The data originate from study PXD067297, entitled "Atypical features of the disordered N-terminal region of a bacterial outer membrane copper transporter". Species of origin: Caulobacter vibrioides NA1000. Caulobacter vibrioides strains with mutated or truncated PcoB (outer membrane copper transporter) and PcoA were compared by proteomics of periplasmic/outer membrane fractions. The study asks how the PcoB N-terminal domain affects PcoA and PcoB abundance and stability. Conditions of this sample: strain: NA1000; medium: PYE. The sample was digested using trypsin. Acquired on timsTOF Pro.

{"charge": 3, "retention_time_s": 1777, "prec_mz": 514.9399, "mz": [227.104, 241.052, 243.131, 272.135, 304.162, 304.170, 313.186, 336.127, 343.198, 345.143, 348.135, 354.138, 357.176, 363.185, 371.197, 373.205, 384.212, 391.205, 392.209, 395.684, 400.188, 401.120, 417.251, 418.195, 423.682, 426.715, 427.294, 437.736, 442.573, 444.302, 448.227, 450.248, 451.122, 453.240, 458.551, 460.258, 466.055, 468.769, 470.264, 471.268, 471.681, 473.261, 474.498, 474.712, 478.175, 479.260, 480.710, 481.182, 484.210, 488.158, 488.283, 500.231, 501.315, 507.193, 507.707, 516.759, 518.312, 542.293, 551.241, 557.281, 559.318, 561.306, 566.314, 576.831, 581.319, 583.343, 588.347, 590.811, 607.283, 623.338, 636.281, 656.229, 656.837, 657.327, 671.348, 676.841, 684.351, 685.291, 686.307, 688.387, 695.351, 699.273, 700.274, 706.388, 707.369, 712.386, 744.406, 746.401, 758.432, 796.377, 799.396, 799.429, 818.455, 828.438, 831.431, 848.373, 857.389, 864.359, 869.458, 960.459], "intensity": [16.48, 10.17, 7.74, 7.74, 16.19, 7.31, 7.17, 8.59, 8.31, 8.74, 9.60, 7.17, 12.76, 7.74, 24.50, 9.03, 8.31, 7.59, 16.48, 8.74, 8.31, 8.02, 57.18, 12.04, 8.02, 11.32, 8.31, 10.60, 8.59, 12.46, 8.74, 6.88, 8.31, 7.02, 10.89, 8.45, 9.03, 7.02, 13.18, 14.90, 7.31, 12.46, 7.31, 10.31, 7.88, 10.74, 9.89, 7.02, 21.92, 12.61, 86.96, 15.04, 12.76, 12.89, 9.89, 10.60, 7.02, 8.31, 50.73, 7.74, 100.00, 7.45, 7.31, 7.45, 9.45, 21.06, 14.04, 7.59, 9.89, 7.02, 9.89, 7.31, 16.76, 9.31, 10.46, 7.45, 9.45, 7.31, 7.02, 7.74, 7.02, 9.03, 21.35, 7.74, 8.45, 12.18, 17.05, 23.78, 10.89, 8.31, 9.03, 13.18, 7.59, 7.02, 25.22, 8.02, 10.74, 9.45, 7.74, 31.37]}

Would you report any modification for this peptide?
No modifications to list.

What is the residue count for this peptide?
Residue count: 14.

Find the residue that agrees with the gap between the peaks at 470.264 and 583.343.
A difference of 113.079 is observed; it matches leucine or isoleucine (L/I), residue mass 113.084.

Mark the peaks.
y2	304.162
int(VQE)	357.176
y3	417.251
b4-NH3	453.240
b4	470.264
y4	488.283
y5-NH3	542.293
y5	559.318
b5-NH3	566.314
b5	583.343
y12-H2O++	656.837
y12-NH3++	657.327
b6-NH3	695.351
b6	712.386
y7	744.406
b7	799.429
y8	831.431
y9	960.459

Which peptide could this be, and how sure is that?
  IVQELESGQAALER (prob. 99%)

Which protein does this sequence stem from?
Exodeoxyribonuclease 7 small subunit (xseB, B8GXC6), residues 26 to 39.

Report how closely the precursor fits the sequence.
Since the calculated m/z is 514.9423, the error works out to -4.6 ppm.

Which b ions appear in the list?
b4, b5, b6 and b7.

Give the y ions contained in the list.
y2, y3, y4, y5, y7, y8 and y9.